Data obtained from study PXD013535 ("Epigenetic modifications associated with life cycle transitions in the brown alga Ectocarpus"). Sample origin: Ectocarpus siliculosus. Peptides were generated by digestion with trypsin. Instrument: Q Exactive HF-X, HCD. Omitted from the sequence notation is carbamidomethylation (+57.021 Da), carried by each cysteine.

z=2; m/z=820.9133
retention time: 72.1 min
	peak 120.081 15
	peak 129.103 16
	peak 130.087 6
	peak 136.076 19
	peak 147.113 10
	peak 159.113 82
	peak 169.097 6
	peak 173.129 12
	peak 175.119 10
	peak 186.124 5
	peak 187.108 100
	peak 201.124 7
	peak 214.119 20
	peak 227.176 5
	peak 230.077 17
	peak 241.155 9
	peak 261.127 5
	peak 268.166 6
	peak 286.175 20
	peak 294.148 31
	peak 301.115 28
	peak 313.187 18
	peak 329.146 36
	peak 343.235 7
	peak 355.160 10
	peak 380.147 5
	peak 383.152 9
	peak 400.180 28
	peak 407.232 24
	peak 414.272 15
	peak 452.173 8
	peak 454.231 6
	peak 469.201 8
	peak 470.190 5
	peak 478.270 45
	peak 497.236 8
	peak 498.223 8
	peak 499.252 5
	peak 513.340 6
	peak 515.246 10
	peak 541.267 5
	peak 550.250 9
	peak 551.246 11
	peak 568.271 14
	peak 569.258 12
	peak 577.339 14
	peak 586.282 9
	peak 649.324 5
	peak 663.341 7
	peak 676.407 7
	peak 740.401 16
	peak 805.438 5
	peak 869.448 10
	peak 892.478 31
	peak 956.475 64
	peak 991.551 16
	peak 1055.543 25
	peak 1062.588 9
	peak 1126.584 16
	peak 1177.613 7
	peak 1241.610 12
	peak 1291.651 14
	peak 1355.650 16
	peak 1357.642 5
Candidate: SVVNDAVSEYVALM(+15.99)K
Confidence: 0.99
Runners-up: none
Modifications: oxidation on M14
Molecular formula: C71H117N17O25S
Bond coverage: 13 of 14
Protein's organism: Ectocarpus siliculosus
Neutral mass: 1639.812 Da
Interpreted peaks:
	peak 120.081 15 ?
	peak 129.103 16 y1-H2O
	peak 130.087 6 y1-NH3
	peak 136.076 19 imm Y
	peak 147.113 10 y1
	peak 159.113 82 a2
	peak 169.097 6 b2-H2O
	peak 173.129 12 ?
	peak 175.119 10 ?
	peak 186.124 5 VN-CO internal
	peak 187.108 100 b2
	peak 201.124 7 ?
	peak 214.119 20 VN internal
	peak 227.176 5 ?
	peak 230.077 17 ND internal
	peak 241.155 9 ?
	peak 261.127 5 LM(+15.99) internal
	peak 268.166 6 b3-H2O
	peak 286.175 20 b3
	peak 294.148 31 y2
	peak 301.115 28 NDA internal
	peak 313.187 18 VVN internal
	peak 329.146 36 VND internal
	peak 343.235 7 y3-CH4SO
	peak 355.160 10 ?
	peak 380.147 5 SEY internal
	peak 383.152 9 ?
	peak 400.180 28 VNDA internal
	peak 407.232 24 y3
	peak 414.272 15 y4-CH4SO
	peak 452.173 8 ?
	peak 454.231 6 ?
	peak 469.201 8 ?
	peak 470.190 5 ?
	peak 478.270 45 y4
	peak 497.236 8 b5-H2O
	peak 498.223 8 b5-NH3
	peak 499.252 5 ?
	peak 513.340 6 y5-CH4SO
	peak 515.246 10 b5
	peak 541.267 5 ?
	peak 550.250 9 ?
	peak 551.246 11 ?
	peak 568.271 14 b6-H2O
	peak 569.258 12 b6-NH3
	peak 577.339 14 y5
	peak 586.282 9 b6
	peak 649.324 5 ?
	peak 663.341 7 ?
	peak 676.407 7 y6-CH4SO
	peak 740.401 16 y6
	peak 805.438 5 ?
	peak 869.448 10 y7
	peak 892.478 31 y8-CH4SO
	peak 956.475 64 y8
	peak 991.551 16 y9-CH4SO
	peak 1055.543 25 y9
	peak 1062.588 9 y10-CH4SO
	peak 1126.584 16 y10
	peak 1177.613 7 y11-CH4SO
	peak 1241.610 12 y11
	peak 1291.651 14 y12-CH4SO
	peak 1355.650 16 y12
	peak 1357.642 5 ?